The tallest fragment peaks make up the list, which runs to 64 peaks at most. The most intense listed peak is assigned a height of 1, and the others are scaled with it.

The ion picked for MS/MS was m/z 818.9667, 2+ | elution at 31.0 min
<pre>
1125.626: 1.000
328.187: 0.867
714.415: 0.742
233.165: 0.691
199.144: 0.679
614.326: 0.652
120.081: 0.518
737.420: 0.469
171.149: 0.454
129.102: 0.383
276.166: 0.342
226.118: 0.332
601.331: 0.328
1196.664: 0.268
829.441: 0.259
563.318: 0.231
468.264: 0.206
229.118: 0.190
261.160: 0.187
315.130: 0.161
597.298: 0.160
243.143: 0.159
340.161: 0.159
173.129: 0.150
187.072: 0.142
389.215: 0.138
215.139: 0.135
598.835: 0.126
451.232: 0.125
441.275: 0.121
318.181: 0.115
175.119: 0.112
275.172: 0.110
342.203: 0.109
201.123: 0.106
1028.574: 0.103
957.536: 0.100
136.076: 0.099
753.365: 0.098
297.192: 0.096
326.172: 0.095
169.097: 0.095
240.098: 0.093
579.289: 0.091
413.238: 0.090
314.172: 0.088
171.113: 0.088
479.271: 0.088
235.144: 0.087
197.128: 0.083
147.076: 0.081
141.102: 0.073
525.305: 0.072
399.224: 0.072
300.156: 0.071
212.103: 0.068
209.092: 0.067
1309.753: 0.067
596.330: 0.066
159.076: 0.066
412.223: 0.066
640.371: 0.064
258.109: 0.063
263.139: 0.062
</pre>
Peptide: VVEIAPAKDLPVETR (toss-up, 60%); VVELAPAKDLPVETR (long shot, 35%)
The I/L forms fit the peaks equally well.
Measured neutral mass: 1635.919 Da
Peak labels (best match):
| m/z | ion |
|---|---|
| 141.102 | internal AP-CO |
| 169.097 | internal AP |
| 171.149 | a2 |
| 175.119 | y1 |
| 197.128 | internal PV |
| 199.144 | b2 |
| 201.123 | internal VE-CO |
| 229.118 | internal VE |
| 276.166 | y2 |
| 297.192 | internal PAK |
| 314.172 | internal EIA |
| 326.172 | internal DLP |
| 328.187 | b3 |
| 342.203 | internal VEI |
| 413.238 | internal VEIA |
| 441.275 | b4 |
| 479.271 | y8 2+ |
| 525.305 | internal PAKDL |
| 563.318 | y10 2+ |
| 598.835 | y11 2+ |
| 601.331 | y5 |
| 714.415 | y6 |
| 829.441 | y7 |
| 957.536 | y8 |
| 1028.574 | y9 |
| 1125.626 | y10 |
| 1196.664 | y11 |
| 1309.753 | y12 |

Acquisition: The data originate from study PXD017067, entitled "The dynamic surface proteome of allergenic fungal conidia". The study profiles surface-exposed and secreted proteins of allergenic fungal conidia by trypsin shaving, comparing the Aspergillus fumigatus surface proteome across growth temperatures and germination stages, and extends the comparison to Alternaria alternata, Penicillium rubens and Cladosporium herbarum. Peptides were produced with trypsin as the protease. Instrument: Q Exactive.